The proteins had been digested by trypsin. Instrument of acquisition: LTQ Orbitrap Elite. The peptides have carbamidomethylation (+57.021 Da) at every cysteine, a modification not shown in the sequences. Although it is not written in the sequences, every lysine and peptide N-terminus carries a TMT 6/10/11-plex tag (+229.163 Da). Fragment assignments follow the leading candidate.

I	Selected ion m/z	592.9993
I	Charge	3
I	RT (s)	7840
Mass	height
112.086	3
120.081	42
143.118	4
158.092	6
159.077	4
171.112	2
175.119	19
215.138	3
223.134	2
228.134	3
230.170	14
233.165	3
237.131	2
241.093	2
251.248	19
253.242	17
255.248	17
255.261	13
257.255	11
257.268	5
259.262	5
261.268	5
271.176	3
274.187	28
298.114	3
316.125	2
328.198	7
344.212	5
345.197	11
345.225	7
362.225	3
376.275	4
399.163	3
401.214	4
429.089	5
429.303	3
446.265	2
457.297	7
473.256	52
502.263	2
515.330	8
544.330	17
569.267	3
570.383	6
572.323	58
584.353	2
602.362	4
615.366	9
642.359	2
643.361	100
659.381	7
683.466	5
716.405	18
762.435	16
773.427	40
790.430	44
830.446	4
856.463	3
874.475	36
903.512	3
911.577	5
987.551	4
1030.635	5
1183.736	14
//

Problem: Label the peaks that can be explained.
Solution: 175.12 = y1 | 345.23 = y3 | 515.33 = y5 | 602.36 = y6 | 659.38 = y7 | 716.41 = y8 | 773.43 = y9 | 874.48 = y10 | 987.55 = y11 | 345.20 = b1 | 473.26 = b2 | 572.32 = b3 | 643.36 = b4 | 790.43 = b5 | 903.51 = b6 | 158.09 = y1-NH3 | 271.18 = y2-NH3 | 328.20 = y3-NH3 | 584.35 = y6-H2O | 642.36 = y7-NH3 | 856.46 = y10-H2O | 544.33 = a3 | 615.37 = a4 | 762.44 = a5 | 143.12 = internal VA-CO | 159.08 = internal TG | 171.11 = internal VA | 215.14 = internal IT | 228.13 = internal QV | 112.09 = Imm-R-NH3 | 120.08 = Imm-F | 230.17 = cleaved tag

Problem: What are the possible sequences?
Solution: DQVAFITGGGSGIGLR - firm, 99%

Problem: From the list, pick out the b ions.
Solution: b1, b2, b3, b4, b5 and b6.

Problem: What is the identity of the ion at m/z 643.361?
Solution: It is b4 at m/z 643.361: the first 4 residues (DQVA), charge 1+.